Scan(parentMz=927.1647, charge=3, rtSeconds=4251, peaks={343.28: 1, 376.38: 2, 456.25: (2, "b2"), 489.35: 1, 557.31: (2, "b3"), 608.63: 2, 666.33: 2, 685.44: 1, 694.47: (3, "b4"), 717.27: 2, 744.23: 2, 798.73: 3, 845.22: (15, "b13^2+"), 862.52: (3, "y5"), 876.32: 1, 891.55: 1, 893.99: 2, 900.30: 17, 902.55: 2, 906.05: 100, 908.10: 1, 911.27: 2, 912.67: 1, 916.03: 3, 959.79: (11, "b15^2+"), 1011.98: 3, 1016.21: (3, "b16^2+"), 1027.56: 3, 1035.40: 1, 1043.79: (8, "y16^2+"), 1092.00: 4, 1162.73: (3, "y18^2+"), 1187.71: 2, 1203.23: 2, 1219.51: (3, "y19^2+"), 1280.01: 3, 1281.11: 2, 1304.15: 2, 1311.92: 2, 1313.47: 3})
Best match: [+229.1629]-IITHPNFNGNTLDNDIM[+15.9949]LIK[+229.1629], carrying a sodium ion in place of a proton (+21.982 Da) at an undetermined site - weak
Measured neutral mass: 2778.472 Da

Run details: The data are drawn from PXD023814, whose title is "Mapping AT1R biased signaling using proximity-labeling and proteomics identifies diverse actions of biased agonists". The sample is from Homo sapiens. Experimental condition: material: cells (streptavidin-enriched proximity-labeled proteins); genotype: doxycycline-inducible AT1R-APEX overexpression; extract: biotin-streptavidin enrichment; method: TMT multiplexed labeling, Orbitrap. The digest was prepared with trypsin. Dissociation method: CID. MS2 resolution: low (0.5 m/z tolerance).